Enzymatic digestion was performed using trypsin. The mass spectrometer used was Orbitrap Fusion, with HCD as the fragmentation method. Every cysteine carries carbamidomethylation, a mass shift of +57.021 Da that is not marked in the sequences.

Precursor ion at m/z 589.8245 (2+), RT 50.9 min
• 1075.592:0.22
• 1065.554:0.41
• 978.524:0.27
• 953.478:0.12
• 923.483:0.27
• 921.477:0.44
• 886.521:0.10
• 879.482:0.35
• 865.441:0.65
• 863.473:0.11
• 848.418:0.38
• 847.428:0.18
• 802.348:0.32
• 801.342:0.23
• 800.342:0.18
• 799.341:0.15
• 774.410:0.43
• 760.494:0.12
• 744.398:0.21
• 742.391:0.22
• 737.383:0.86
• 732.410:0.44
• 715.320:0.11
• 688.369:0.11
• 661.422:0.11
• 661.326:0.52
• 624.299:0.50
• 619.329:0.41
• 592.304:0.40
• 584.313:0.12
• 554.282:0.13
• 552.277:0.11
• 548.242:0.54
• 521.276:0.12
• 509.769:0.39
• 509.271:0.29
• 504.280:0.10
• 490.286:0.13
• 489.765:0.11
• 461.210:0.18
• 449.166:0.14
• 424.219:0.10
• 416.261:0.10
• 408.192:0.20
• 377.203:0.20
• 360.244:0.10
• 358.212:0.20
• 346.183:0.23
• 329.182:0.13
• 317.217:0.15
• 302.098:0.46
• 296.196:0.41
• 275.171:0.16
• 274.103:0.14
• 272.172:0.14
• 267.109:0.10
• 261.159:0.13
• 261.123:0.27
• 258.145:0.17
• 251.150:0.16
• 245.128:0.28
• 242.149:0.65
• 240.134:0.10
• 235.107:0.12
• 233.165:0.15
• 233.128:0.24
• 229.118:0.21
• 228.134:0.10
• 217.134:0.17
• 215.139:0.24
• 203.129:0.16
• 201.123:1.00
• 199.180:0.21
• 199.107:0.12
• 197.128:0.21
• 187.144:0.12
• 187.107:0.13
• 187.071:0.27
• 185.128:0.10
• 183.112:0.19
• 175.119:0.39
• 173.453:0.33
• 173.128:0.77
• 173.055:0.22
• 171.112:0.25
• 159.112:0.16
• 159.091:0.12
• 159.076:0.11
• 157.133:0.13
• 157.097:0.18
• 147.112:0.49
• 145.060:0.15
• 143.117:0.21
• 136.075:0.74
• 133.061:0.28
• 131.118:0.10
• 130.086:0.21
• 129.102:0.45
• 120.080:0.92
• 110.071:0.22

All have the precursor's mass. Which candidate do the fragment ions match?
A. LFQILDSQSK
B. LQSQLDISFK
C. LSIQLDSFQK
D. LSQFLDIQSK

C, peptide LSIQLDSFQK.

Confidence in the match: 0.99
Fragment ions: imm F = 120.080, y1-18 = 129.102, y1-17 = 130.086, y1 = 147.112, a2 = 173.128, b2-18 = 183.112, b2 = 201.123, y2-17 = 258.145, y2 = 275.171, b3-18 = 296.196, int. SIQ = 329.182, y7-18^2 = 424.219, y8^2 = 489.765, y4 = 509.271, y5 = 624.299, y6 = 737.383, y7-18 = 847.428, y7-17 = 848.418, y7 = 865.441, y8 = 978.524, y9 = 1065.554